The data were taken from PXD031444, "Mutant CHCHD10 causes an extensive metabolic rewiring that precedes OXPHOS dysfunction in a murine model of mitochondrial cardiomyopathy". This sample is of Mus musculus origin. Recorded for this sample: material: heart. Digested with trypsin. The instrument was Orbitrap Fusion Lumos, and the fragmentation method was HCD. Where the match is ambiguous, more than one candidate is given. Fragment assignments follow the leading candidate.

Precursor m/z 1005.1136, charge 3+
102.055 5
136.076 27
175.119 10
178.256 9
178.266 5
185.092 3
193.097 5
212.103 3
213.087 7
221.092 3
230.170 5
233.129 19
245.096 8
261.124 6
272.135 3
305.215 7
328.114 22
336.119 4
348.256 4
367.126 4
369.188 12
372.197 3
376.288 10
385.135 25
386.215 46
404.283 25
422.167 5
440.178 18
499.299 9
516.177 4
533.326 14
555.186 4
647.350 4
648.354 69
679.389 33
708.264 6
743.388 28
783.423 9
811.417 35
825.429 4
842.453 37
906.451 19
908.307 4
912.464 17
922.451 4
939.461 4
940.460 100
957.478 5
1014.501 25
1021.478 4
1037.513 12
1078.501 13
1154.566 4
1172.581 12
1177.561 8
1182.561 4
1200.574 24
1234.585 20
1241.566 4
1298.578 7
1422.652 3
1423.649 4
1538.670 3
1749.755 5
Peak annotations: 175.119 is y1, 386.215 is y3, 499.299 is y4, 743.388 is y6, 372.197 is y6^2, 906.451 is y7, 1021.478 is y8, 1078.501 is y9, 1241.566 is y10, 1298.578 is y11, 404.283 is b1, 533.326 is b2, 648.354 is b3, 811.417 is b4, 940.460 is b5, 1037.513 is b6, 1200.574 is b7, 272.135 is y2-17, 369.188 is y3-17, 679.389 is y6-64, 842.453 is y7-64, 957.478 is y8-64, 1014.501 is y9-64, 1177.561 is y10-64, 1234.585 is y11-64, 1422.652 is y13-64, 1749.755 is y16-64, 922.451 is b5-18, 1182.561 is b7-18, 376.288 is a1, 783.423 is a4, 912.464 is a5, 1172.581 is a7, 185.092 is internal PD-28, 193.097 is internal GY-28, 212.103 is internal PN, 213.087 is internal PD, 221.092 is internal GY, 233.129 is internal PY-28, 245.096 is internal PM(ox), 261.124 is internal PY, 328.114 is internal PDD, 336.119 is internal YGD, 385.135 is internal PDDG, 516.177 is internal PDDGM, 102.055 is Imm-E, 136.076 is Imm-Y, 305.215 is tag ion, 1423.649 is y13-64 M+1
Best match: (tmtpro)-VEDYEPYPDDGMGYGDYPM(ox)LPNR
Confidence: firm
Mods: a TMTpro tag on the N-terminus and oxidation on M19 | Molecular formula: C127[13C]7H190N28[15N]2O45S2 | Precursor error: +2.4 ppm | Explained intensity: 91% | Cleavages seen: 16 of 22